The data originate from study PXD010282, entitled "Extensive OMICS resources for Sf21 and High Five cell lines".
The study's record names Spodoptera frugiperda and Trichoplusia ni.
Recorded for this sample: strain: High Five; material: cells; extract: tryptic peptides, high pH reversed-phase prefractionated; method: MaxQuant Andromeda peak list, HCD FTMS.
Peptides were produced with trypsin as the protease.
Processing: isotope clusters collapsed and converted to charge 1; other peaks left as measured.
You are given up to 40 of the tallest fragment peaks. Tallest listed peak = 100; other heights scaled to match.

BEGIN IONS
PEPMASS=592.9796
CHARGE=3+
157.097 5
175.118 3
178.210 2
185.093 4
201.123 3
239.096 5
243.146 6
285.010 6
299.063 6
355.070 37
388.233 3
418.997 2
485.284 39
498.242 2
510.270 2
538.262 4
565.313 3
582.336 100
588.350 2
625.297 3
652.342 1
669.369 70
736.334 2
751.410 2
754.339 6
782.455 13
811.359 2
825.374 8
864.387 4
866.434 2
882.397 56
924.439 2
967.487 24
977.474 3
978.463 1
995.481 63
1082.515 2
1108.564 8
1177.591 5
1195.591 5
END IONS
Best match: ASLEHSEAGLISPPAAAR, very strong, 99%
Mods: none
Error: +0.2 ppm
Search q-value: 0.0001
Taxon: Trichoplusia ni
Observed mass: 1775.917 Da
Marked peaks: 157.10 = internal SP-CO, 175.12 = y(1), 185.09 = internal SP, 201.12 = internal SL, 243.15 = y(5)²⁺, 388.23 = y(4), 485.28 = y(5), 498.24 = b(10)²⁺, 510.27 = a(5), 538.26 = b(5), 565.31 = y(6)-NH3, 582.34 = y(6), 625.30 = b(6), 652.34 = y(7)-NH3, 669.37 = y(7), 736.33 = b(7)-H2O, 754.34 = b(7), 782.46 = y(8), 825.37 = b(8), 864.39 = b(9)-H2O, 882.40 = b(9), 967.49 = a(10), 977.47 = b(10)-H2O, 995.48 = b(10), 1108.56 = b(11), 1177.59 = b(12)-H2O, 1195.59 = b(12)